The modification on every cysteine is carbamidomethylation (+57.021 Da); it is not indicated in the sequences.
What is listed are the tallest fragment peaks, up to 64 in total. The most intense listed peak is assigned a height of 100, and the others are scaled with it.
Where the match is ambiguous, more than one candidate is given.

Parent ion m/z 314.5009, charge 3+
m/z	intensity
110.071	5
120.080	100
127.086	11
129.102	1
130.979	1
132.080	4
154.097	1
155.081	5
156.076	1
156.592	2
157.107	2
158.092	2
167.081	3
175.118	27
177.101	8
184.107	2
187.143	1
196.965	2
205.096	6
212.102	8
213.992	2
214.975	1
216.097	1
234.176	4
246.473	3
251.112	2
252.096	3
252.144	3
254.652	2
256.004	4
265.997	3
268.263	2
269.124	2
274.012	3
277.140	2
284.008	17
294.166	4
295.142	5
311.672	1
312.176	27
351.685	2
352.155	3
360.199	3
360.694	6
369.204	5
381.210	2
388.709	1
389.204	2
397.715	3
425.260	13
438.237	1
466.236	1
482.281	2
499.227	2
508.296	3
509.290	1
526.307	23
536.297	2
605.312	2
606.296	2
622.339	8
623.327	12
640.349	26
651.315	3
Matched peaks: 175.118: y1 | 312.176: y2 | 156.592: y2(2+) | 425.260: y3 | 526.307: y4 | 640.349: y5 | 369.204: y6(2+) | 246.473: y6(3+) | 397.715: y7(2+) | 205.096: b2 | 157.107: y1-H2O | 158.092: y1-NH3 | 294.166: y2-H2O | 508.296: y4-H2O | 254.652: y4-H2O(2+) | 622.339: y5-H2O | 623.327: y5-NH3 | 311.672: y5-H2O(2+) | 360.199: y6-H2O(2+) | 360.694: y6-NH3(2+) | 388.709: y7-H2O(2+) | 389.204: y7-NH3(2+) | 499.227: b5-H2O | 177.101: a2 | 127.086: int. GP-CO | 155.081: int. GP | 184.107: int. PN-CO | 212.102: int. PN | 216.097: int. NT | 269.124: int. GPN | 466.236: int. NTIH | 110.071: immonium H | 120.080: immonium F
Rank 1: FGPNTIHR - 99%
Elemental formula: C42H64N14O11; Calculated monoisotopic mass: 940.4879 Da; Matched intensity: 79%; Cleavages seen: 7 of 7; Protein: Serine protease 48 (PRSS48, Q7RTY5); Protein positions: 295-302; Taxon: Homo sapiens

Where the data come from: Origin (species): Homo sapiens. The fragmentation method was HCD.